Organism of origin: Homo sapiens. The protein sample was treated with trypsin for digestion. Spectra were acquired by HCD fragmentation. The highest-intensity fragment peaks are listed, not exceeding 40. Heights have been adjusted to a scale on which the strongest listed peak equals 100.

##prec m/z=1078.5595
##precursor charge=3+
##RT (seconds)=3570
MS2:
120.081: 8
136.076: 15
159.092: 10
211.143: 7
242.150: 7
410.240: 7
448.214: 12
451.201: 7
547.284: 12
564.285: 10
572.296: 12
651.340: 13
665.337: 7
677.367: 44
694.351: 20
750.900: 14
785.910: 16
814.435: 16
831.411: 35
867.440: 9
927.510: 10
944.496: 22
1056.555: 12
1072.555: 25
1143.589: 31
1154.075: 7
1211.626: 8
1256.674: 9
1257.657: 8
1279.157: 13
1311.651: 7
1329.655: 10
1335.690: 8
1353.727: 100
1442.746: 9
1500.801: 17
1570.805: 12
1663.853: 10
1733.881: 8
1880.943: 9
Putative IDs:
1) IGMYVLHLESWLQYFPLAQIHFVSGER [99%]
Formula: C154H225N37O38S; Precursor mass error: +1.1 ppm; Share of listed intensity explained: 95%; Bond coverage: 18 of 26; Protein match: Heparan sulfate glucosamine 3-O-sulfotransferase 2 (HS3ST2, Q9Y278); Location: 250-276; Order not shown by the fragments: I1-V5, L17-A18, S24-R27
Interpreted peaks: {"immonium F": 120.081, "immonium Y": 136.076, "immonium W": 159.092, "int PL": 211.143, "int LQ": 242.150, "int PLAQ": 410.240, "y4": 448.214, "int GMYV": 451.201, "y5": 547.284, "b5": 564.285, "b10++": 572.296, "b11++": 665.337, "b6": 677.367, "y6": 694.351, "y13++": 750.900, "b13++": 785.910, "b7": 814.435, "y7": 831.411, "b14++": 867.440, "b8": 927.510, "y8": 944.496, "b9": 1056.555, "y9": 1072.555, "b10": 1143.589, "y19++": 1154.075, "y11": 1256.674, "y21++": 1279.157, "b11-H2O": 1311.651, "b11": 1329.655, "y22++": 1335.690, "y12": 1353.727, "b12": 1442.746, "y13": 1500.801, "b13": 1570.805, "y14": 1663.853, "b14": 1733.881, "b15": 1880.943}